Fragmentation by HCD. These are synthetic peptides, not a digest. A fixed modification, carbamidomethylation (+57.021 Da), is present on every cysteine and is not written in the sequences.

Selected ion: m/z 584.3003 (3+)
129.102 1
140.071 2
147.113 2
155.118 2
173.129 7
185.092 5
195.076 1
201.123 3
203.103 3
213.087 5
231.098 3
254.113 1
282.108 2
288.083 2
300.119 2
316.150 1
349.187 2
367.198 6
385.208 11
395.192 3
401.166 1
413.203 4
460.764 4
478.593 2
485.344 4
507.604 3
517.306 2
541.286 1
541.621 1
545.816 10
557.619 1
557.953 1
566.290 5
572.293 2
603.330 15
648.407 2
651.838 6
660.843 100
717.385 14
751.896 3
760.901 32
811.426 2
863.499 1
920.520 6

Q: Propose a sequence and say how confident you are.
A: ETSIDDGLGSQYPLKK
How sure: 0.99

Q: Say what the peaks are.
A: 147.113 y1 | 485.344 y4 | 648.407 y5 | 863.499 y7 | 920.520 y8 | 460.764 y8 2+ | 517.306 y9 2+ | 545.816 y10 2+ | 603.330 y11 2+ | 660.843 y12 2+ | 717.385 y13 2+ | 478.593 y13 3+ | 760.901 y14 2+ | 507.604 y14 3+ | 811.426 y15 2+ | 541.286 y15 3+ | 231.098 b2 | 129.102 y1-H2O | 651.838 y12-H2O 2+ | 751.896 y14-H2O 2+ | 213.087 b2-H2O | 300.119 b3-H2O | 413.203 b4-H2O | 203.103 a2 | 173.129 int. SI-CO | 201.123 int. SI | 288.083 int. DDG | 316.150 int. SID | 401.166 int. IDDG | 541.621 y15 3+ M+1